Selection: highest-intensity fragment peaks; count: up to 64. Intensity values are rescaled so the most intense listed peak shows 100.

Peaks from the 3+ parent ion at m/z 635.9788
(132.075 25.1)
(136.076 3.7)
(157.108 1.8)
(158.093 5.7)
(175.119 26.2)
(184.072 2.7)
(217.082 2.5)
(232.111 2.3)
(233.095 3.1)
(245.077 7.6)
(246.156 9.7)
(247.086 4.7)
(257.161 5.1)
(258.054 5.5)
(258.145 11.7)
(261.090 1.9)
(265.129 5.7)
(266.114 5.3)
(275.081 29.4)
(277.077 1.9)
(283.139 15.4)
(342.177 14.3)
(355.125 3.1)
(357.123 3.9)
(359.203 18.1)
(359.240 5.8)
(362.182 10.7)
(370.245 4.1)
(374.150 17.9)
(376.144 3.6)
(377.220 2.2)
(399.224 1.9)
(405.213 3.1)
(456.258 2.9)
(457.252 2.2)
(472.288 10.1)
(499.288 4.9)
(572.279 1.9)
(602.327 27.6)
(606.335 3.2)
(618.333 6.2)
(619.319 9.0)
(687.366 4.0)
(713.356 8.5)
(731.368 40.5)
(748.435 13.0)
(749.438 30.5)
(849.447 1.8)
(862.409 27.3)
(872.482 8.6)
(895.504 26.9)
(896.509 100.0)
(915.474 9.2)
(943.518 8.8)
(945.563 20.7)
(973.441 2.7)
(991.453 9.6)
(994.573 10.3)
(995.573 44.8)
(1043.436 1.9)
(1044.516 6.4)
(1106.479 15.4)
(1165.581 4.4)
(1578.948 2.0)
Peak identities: y1 +R (175.119); y2 +A (246.156); y3 +L (359.240); y5 +EN (602.327); y6 +E (731.368); y7 +M (862.409); y8 +E (991.453); y9 +D (1106.479); b2 +[Carbamidomethyl]-AK (257.161); b3 +L (370.245); b4 +E (499.288); b6 +ST (687.366); b8 +LD (915.474); b9 +E (1044.516); y1-H2O (157.108); y1-NH3 (158.093); y4-NH3 (456.258); y6-H2O (713.356); y8-H2O (973.441)
Assignment: [Carbamidomethyl]-AKLESTLDEMEENLAR [moderate, 70%]
Precursor neutral mass: 1904.915 Da

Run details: Sample from Schistosoma mansoni. The sample: material: esophageal fragment; time: adult, 45 days after mouse infection. For digestion, trypsin was used.